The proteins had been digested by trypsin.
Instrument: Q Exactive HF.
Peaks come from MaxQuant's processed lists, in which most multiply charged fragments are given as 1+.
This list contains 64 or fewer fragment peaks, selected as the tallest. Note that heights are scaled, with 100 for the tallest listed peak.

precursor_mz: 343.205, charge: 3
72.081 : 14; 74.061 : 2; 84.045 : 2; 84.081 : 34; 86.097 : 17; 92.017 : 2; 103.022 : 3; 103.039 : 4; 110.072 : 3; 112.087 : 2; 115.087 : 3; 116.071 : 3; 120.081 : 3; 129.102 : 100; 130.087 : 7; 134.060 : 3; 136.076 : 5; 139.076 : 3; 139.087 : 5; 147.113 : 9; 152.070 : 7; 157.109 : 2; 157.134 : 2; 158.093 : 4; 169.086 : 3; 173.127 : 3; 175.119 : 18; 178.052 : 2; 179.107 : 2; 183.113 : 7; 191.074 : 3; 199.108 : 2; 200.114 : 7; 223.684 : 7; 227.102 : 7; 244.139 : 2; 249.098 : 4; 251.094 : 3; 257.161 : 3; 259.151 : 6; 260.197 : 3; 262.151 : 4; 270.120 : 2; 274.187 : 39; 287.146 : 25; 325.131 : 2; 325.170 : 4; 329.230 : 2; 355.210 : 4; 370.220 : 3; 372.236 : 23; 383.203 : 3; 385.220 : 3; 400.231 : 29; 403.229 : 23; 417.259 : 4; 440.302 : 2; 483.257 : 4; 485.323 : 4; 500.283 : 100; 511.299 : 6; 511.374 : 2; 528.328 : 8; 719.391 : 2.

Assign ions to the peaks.
y1 (175.119), y2 (274.187), y3 (403.229), y4 (500.283), b1 (200.114), b2 (287.146), b3 (400.231), b4 (528.328), y1-18 (157.109), y1-17 (158.093), y2-17 (257.161), y3-18 (385.220), y4-17 (483.257), b2-17 (270.120), b3-17 (383.203), b4-17 (511.299), a2 (259.151), a3 (372.236), PE-28 internal (199.108), PE internal (227.102), V immonium (72.081), E-18 immonium (84.045), K-17 immonium (84.081), L/I immonium (86.097), R-17 immonium (112.087)

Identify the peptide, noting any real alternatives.
- (+43.01)-RSLKPEVR: 0.90

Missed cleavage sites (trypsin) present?
Total missed: 1 (after R1).

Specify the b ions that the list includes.
b1, b2, b3 and b4.

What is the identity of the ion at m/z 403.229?
The ion y3 accounts for m/z 403.229: the last 3 residues (EVR), charge 1+.

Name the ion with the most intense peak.
The signal at m/z 500.283 corresponds to y4, namely the last 4 residues (PEVR), charge 1+.